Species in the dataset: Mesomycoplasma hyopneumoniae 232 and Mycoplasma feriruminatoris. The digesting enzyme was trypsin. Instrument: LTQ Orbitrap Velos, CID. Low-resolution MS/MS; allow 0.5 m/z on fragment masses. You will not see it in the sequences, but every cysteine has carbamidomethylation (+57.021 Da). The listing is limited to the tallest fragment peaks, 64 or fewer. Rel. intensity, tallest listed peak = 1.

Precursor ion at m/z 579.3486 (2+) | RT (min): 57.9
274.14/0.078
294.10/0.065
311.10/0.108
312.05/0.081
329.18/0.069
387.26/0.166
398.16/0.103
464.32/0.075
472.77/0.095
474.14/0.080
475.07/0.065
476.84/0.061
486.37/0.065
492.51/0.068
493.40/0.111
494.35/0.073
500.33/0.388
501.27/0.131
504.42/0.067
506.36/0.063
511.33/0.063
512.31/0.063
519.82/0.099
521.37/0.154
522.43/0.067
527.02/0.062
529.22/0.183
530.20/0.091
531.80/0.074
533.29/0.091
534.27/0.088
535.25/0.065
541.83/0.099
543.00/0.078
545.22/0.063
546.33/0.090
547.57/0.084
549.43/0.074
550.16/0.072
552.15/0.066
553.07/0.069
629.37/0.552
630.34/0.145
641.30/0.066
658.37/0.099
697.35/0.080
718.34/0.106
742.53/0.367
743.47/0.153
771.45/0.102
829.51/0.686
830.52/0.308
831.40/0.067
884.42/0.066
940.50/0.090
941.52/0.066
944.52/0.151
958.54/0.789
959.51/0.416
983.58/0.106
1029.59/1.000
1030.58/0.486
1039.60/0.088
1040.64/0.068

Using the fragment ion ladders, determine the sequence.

The precursor ion at m/z 579.3486 carries charge 2+, so its neutral mass is 1156.683 Da.

For the y series, read from the C-terminus and start from water plus a proton (19.018):
y2 274.14: +255.12 = tentatively R + V, order unknown
y3 387.26: +113.12 = L/I
y4 500.33: +113.07 = L/I
y5 629.37: +129.04 = E
y6 742.53: +113.16 = L/I
y7 829.51: +86.98 = S
y8 958.54: +129.03 = E
y9 1029.59: +71.05 = A
Final y -> MH+: 128.10 = K/Q

b-ion ladder, read starting at the N-terminus, from a single proton (1.007):
b? 329.18: +328.17 = a gap of unknown composition
b? 529.22: +200.04 = tentatively A + E, or L/I + S, or T + V, order unknown
b? 658.37: +129.15 = E
b? 771.45: +113.08 = L/I
b? 884.42: +112.97 = L/I
b? 983.58: +99.16 = V
Gap from the last b ion to MH+ - H2O: 156.10 = R

Assigned peptide KAESLEILVR, theoretical mass 1156.682 Da. Caveat: nothing in these steps tells L from I or K from Q.

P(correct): 0.99
Peak annotations: 1029.59 = y9, 958.54 = y8, 829.51 = y7, 629.37 = y5, 1030.58 = y9 iso1, 959.51 = y8 iso1, 500.33 = y4, 742.53 = y6, 830.52 = y7 iso1, 529.22 = b5, 387.26 = y3, 743.47 = y6 iso1, 630.34 = y5 iso1, 501.27 = y4 iso1, 311.10 = b3-H2O, 983.58 = b9, 398.16 = b4-H2O, 771.45 = b7, 658.37 = b6, 940.50 = y8-H2O, 274.14 = y2, 329.18 = b3, 884.42 = b8, 641.30 = b6-NH3, 512.31 = b5-NH3, 511.33 = b5-H2O